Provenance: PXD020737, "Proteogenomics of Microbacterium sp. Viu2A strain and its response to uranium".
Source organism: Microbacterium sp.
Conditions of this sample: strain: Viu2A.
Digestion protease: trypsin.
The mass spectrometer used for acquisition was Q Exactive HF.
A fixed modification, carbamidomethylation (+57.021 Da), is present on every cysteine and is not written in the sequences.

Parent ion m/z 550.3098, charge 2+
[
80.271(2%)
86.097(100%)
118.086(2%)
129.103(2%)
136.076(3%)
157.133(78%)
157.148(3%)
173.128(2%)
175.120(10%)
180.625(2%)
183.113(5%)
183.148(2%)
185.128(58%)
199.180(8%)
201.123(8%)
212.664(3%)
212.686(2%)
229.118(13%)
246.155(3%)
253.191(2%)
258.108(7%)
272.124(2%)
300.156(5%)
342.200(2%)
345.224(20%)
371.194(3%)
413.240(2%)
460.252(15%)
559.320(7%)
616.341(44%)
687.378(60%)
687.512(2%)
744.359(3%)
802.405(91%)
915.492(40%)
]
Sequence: ALIDAGVDVAR
Confidence: fairly high
Other candidates: AIIDAGVDVAR (very low)
Elemental formula: C47H82N14O16; Backbone bonds with an ion: 9 of 10; Order not fixed by the main ion series: A1-L2
Fragment annotation (best match): [(86.10, "imm. L/I"), (802.41, "y8"), (157.13, "a2"), (687.38, "y7"), (185.13, "b2"), (616.34, "y6"), (915.49, "y9"), (345.22, "y3"), (460.25, "y4"), (229.12, "int ID"), (175.12, "y1"), (201.12, "int ID-CO"), (559.32, "y5"), (300.16, "int IDA"), (246.16, "y2"), (371.19, "int GVDV"), (413.24, "b4"), (342.20, "int LID"), (272.12, "int GVD")]